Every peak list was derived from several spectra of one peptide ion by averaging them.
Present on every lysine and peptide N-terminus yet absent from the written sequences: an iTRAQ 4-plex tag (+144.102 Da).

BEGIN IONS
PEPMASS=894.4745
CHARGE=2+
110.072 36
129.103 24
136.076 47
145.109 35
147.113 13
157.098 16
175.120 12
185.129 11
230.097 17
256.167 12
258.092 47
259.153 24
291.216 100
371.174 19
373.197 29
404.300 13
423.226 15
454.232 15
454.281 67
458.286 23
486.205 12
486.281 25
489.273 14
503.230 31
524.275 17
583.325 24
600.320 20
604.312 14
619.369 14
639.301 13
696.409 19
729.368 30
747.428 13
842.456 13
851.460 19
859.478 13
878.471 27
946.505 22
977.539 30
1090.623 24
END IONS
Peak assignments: 136.076 imm. Y | 145.109 tag ion | 259.153 b1 | 291.216 y1 | 373.197 b2 | 454.281 y2 | 458.286 a3 | 486.281 b3 | 583.325 y3 | 600.320 b4 | 696.409 y4 | 729.368 b5 | 842.456 b6 | 859.478 y5 | 946.505 y6
Sequences that fit:
1. NNLNELSYLEYK	99%
Monoisotopic mass: 1786.9345 Da
Share of listed intensity explained: 51%
Bonds covered: 11 of 11
Order not shown by the fragments: none

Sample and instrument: Organism of origin: Plasmodium falciparum. Precursor fragmentation: HCD.